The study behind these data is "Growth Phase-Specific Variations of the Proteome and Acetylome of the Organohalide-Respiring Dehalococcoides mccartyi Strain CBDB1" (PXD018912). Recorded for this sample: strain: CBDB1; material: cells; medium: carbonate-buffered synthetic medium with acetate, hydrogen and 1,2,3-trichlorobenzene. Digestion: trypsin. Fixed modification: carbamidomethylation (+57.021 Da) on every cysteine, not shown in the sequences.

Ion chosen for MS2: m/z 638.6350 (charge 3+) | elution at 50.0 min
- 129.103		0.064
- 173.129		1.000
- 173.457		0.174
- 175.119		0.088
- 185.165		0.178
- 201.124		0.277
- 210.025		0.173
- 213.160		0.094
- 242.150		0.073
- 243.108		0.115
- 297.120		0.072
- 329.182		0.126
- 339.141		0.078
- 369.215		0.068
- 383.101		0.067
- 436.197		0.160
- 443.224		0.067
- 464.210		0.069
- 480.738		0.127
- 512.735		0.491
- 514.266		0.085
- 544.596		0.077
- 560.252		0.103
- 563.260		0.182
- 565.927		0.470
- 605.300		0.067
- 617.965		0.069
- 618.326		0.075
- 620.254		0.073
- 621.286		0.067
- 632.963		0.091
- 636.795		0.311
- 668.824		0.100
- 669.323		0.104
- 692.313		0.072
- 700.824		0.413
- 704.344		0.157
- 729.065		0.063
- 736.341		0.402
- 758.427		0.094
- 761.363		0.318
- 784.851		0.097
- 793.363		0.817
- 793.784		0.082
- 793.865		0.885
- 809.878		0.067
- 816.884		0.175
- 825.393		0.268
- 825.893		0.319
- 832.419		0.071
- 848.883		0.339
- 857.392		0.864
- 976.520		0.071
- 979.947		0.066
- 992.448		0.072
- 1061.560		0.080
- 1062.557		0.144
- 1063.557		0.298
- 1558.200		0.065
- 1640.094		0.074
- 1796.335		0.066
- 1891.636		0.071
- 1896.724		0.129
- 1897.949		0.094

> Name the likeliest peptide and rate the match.
SLQNAQFTPGRYDNM[Oxidation]R
Certainty: 99%

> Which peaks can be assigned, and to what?
ion	m/z
a2	173.129
y1	175.119
b2	201.124
int LQ	242.150
int QN	243.108
b3	329.182
y3	436.197
b4	443.224
y7++	464.210
y8-CH4SO++	480.738
y8++	512.735
b5	514.266
y9++	563.260
prec-NH3+++	632.963
y10++	636.795
y11-CH4SO++	668.824
y11-CH4SO++ isotope	669.323
y11-NH3++	692.313
y11++	700.824
y12-CH4SO++	704.344
y12++	736.341
y13-CH4SO++	761.363
y13-NH3++	784.851
y13++	793.363
y13++ isotope	793.865
y14-CH4SO++	825.393
y14-CH4SO++ isotope	825.893
y14-NH3++	848.883
y14++	857.392

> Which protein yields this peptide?
Hydrogenase, group 3, VhuG subunit (cbdbA596, A0A916KM36), residues 205 to 220.

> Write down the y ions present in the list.
y1, y3, y7, y8, y9, y10, y11, y12, y13 and y14.

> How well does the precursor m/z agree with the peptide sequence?
The deviation from the calculated m/z of 638.6356 is -1.0 ppm.

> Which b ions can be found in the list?
b2, b3, b4 and b5.